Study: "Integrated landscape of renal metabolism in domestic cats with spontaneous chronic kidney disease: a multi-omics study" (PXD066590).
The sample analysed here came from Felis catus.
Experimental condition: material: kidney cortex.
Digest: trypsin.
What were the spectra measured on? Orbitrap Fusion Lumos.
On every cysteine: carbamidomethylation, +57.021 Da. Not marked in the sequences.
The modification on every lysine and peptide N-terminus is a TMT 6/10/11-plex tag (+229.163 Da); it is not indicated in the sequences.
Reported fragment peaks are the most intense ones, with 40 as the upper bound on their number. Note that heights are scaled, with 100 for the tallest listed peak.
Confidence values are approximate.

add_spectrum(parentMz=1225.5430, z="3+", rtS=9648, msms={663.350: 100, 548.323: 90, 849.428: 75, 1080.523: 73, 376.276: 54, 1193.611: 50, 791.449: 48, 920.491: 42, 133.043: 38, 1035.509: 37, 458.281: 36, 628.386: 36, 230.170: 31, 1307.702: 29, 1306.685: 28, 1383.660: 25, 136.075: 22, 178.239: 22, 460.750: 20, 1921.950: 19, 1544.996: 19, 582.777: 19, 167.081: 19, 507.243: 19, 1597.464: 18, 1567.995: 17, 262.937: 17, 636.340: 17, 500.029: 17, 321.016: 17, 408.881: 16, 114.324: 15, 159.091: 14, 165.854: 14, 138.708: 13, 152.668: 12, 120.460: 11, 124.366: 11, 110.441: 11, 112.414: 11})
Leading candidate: LDGLYECILCACCSTSCPSYWWN[Deamidated]GDK (90%)
Mods: deamidation on N23
Molecular formula: C153[13C]8H238N36[15N]2O50S5
Monoisotopic mass: 3673.6062 Da
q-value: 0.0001
Protein match: Succinate dehydrogenase [ubiquinone] iron-sulfur subunit, mitochondrial (SDHB, A0ABI7ZAK4)
Residues: 181-206
Precursor neutral mass: 3673.607 Da
Order not shown by the fragments: L1-D2, G3-L4, C10-Y20, G24-D25
Ions assigned:
  663.350 y4
  548.323 y3
  849.428 y5
  1080.523 b7
  376.276 y1
  1193.611 b8
  791.449 b5
  920.491 b6
  133.043 immonium C(cam)
  1035.509 y6
  458.281 b2
  628.386 b4
  230.170 whole tag
  1306.685 b9
  136.075 immonium Y
  159.091 immonium W